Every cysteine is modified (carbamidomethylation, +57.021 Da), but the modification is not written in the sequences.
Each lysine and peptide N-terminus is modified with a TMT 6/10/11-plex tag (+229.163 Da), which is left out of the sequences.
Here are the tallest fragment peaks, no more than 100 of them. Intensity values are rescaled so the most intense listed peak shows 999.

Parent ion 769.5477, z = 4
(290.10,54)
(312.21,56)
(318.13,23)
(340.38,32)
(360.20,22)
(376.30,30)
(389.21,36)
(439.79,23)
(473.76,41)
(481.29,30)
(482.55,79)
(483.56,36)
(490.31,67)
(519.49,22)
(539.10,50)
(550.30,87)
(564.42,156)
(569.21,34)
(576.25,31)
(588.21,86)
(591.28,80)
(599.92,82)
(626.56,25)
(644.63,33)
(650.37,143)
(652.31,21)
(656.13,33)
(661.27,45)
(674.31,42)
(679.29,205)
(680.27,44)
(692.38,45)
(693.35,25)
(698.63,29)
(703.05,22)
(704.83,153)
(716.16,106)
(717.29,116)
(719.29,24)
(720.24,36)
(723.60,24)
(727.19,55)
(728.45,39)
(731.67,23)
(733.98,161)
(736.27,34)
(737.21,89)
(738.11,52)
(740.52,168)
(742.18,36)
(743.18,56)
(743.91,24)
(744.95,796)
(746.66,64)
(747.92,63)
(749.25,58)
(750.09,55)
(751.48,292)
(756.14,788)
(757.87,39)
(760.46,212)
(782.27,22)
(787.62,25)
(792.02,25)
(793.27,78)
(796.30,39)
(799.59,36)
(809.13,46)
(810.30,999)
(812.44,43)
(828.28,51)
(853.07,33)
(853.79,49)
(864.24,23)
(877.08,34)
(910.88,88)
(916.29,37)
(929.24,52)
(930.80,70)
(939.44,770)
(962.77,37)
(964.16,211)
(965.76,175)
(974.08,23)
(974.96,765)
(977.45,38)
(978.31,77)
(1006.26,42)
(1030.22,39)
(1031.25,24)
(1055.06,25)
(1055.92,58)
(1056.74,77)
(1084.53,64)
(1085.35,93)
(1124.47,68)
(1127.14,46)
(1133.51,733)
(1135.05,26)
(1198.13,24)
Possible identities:
1) CECMPGYAGDNCSENQDDCRDHR (confidence 99%)
Precursor mass error: -0.5 ppm
Backbone bonds with an ion: 9 of 22
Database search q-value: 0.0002
Neutral mass: 3074.162 Da
Residues whose order the peaks leave open: C1-C3, D10-C12, S13-D21, H22-R23
Marked peaks:
- y2+, 312.21
- b7++, 564.42
- b8++, 599.92
- y16+++, 650.37
- b3+, 679.29
- b3+ 13C, 680.27
- y17+++, 704.83
- y11++, 716.16
- b11-H2O++, 733.98
- y19+++, 756.14
- b4+, 810.30
- y14++, 910.88
- y15++, 939.44
- b6+, 964.16
- y16-H2O++, 965.76
- y16++, 974.96
- y18++, 1085.35
- y19++, 1133.51

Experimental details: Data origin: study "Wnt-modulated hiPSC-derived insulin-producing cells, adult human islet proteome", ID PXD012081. Derived from Homo sapiens. Experimental condition: run type: fraction series; material: hiPSC-derived pancreatic endocrine cells and adult pancreatic islets (mixed in TMT pool); extract: basic pH reversed-phase peptide fraction. Digestion enzyme: trypsin. The measurements used Orbitrap Fusion as the mass spectrometer and CID for fragmentation. The fragment scans are low resolution (about ±0.5 m/z).